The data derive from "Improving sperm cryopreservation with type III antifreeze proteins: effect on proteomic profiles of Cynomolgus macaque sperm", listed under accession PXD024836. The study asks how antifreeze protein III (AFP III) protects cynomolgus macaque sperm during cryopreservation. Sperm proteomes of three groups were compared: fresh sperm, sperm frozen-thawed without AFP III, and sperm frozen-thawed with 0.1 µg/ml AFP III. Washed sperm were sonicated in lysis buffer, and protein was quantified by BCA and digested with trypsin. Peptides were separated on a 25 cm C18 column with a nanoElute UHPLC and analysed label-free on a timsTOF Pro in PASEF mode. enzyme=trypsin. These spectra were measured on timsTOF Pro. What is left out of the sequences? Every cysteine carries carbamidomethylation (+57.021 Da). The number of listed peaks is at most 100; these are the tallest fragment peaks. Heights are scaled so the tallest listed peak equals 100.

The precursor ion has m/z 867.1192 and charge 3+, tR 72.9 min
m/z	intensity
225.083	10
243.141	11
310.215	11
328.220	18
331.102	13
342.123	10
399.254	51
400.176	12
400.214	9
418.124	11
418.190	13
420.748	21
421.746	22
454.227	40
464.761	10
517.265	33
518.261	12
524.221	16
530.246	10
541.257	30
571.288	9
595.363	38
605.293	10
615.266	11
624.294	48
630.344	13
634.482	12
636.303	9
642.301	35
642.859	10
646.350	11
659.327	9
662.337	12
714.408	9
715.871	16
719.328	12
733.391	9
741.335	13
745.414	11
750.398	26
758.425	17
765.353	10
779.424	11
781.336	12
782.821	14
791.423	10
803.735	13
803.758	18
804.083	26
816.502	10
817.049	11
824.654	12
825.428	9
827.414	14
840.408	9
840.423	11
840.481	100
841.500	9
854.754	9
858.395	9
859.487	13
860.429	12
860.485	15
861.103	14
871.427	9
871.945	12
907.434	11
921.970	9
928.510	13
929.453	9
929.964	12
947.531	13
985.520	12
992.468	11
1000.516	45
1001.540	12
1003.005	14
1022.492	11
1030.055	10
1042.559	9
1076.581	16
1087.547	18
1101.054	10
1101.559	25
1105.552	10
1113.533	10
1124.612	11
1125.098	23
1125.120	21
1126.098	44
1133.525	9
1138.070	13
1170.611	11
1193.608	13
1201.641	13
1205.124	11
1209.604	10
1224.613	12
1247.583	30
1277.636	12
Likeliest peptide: LTLAPVYTSPQLDLSCPLLQQNK
Certainty: strong, 90%
Modified residues: only the fixed ones
Formula: C116H191N29O36S
Precursor mass error: -14.2 ppm
Bonds covered: 11 of 22
Residues whose order the peaks leave open: L1-L3, P5-V6, P10-L14, P17-L18, Q20-K23
Fragment annotation:
y7 840.481
b4 399.254
y8 1000.516
int. PQLD 454.227
y4 517.265
y19++ isotope 1101.559
y7++ 420.748
b3 328.220
y9 1087.547
b7 758.425
precursor-H2O+++ 861.103
y14++ 827.414
y17++ 1003.005
y5 630.344
b9-H2O 928.510
b8 859.487
b3-H2O 310.215
y2-H2O 243.141
y19++ 1101.054